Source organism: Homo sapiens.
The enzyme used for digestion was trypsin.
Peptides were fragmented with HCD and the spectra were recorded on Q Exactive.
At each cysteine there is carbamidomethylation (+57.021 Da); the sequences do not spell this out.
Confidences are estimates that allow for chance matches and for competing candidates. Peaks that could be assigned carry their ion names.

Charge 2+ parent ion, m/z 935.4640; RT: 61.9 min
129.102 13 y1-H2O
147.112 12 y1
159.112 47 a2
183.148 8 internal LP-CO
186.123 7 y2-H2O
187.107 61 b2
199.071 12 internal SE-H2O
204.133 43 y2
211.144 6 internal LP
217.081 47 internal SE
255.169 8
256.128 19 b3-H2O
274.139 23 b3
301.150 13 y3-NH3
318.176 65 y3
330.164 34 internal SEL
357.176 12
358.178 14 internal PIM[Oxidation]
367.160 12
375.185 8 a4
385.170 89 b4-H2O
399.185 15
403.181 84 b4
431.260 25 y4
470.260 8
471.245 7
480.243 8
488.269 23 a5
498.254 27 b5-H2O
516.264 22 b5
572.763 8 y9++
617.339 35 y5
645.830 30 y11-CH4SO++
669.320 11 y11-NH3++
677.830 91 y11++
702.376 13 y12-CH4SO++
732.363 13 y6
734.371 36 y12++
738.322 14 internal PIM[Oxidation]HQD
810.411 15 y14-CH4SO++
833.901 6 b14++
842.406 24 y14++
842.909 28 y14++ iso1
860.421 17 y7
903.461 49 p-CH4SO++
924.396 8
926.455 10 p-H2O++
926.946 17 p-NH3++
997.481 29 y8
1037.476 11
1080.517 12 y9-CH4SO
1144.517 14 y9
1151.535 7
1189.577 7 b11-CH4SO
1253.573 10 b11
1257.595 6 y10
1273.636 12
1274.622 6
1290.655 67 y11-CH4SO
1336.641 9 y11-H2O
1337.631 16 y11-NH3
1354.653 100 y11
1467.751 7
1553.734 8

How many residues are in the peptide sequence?
Peptide length = 16 residues.

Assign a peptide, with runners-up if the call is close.
SVSELPIM[Oxidation]HQDWLNGK [99%]